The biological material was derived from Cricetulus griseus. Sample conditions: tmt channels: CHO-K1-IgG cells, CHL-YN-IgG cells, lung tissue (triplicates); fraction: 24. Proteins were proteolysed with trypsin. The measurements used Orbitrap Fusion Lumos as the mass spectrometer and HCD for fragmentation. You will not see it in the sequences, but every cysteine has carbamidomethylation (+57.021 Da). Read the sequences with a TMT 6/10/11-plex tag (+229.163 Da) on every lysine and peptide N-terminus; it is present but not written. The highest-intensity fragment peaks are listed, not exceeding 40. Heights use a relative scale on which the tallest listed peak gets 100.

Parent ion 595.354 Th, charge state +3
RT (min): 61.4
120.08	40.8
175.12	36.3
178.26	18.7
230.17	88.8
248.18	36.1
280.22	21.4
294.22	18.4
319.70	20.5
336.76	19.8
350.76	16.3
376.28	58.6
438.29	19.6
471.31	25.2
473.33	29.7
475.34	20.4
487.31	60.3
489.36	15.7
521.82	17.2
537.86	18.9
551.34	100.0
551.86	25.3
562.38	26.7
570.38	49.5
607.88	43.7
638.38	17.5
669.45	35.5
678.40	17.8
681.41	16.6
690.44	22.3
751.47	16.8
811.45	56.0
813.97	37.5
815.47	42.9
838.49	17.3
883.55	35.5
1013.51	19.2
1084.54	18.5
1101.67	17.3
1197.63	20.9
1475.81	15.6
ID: KLASDAGIFFTR
Certainty: firm
Modifications: only the fixed ones
Molecular formula: C77[13C]8H136N18[15N]2O21
Matched intensity: 45%
Protein's organism: Cricetulus griseus
Order not shown by the fragments: S4-D5, A6-G7, F10-T11
Interpreted peaks:
* 175.12 = y1
* 811.45 = y7
* 1013.51 = y9
* 1084.54 = y10
* 1197.63 = y11
* 294.22 = b1 2+
* 350.76 = b2 2+
* 487.31 = b5 2+
* 1101.67 = b7
* 551.34 = b7 2+
* 607.88 = b8 2+
* 681.41 = b9 2+
* 120.08 = imm(F)
* 230.17 = whole tag